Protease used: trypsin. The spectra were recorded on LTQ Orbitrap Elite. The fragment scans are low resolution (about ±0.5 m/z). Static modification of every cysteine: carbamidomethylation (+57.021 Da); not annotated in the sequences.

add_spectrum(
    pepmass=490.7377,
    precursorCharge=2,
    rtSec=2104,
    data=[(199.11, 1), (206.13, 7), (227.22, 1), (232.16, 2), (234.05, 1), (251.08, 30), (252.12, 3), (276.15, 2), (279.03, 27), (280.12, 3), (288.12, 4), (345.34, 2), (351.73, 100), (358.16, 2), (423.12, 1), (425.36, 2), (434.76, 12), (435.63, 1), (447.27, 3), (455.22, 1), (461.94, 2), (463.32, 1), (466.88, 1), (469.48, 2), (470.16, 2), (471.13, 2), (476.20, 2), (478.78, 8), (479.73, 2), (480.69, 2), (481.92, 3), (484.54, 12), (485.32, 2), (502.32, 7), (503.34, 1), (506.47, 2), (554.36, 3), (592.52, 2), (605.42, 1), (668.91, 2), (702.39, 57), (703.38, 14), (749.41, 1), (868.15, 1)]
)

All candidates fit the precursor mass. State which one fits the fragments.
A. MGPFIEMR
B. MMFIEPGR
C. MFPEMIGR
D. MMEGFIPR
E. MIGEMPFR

MFPEMIGR, candidate C. Matched b and y ions stand at 2 for A, 3 for B, 9 for C, 1 for D and 1 for E.

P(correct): 0.99
Fragment assignments: y6^2+ = 351.73, y6 = 702.39, a2 = 251.08, b2 = 279.03, y6 isotope = 703.38, prec-H2O^2+ = 481.92, y3 = 345.34, y4 = 476.20